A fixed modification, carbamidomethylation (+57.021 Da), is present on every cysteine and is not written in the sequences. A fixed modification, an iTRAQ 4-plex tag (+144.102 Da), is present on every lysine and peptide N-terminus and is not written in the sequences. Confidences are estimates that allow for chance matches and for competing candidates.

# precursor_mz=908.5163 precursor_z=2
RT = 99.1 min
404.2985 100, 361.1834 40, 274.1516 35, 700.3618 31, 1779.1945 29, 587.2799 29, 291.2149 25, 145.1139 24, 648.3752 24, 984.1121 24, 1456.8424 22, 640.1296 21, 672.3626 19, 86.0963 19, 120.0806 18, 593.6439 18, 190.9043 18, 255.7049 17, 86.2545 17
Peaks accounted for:
291.2149  y1 +K
404.2985  y2 +L
274.1516  b1 +E
361.1834  b2 +S
587.2799  b4 +PE
700.3618  b5 +L
86.0963  L/I immonium
Putative peptide: ESPELLELIEDLK
Posterior probability: 99%
Runners-up: none close
Calculated mass: 1815.0121 Da | Precursor error: +3.3 ppm | Matched intensity: 53% | Backbone bonds with an ion: 6 of 12 | Measured neutral mass: 1815.018 Da

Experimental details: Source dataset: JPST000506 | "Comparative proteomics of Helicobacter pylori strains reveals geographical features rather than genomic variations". Bacterial cell lysates digested with trypsin, with phosphopeptide analysis; LC-MS/MS on Q Exactive and TripleTOF 5600 instruments. Recorded for this sample: organism: Helicobacter pylori. Proteins were proteolysed with trypsin.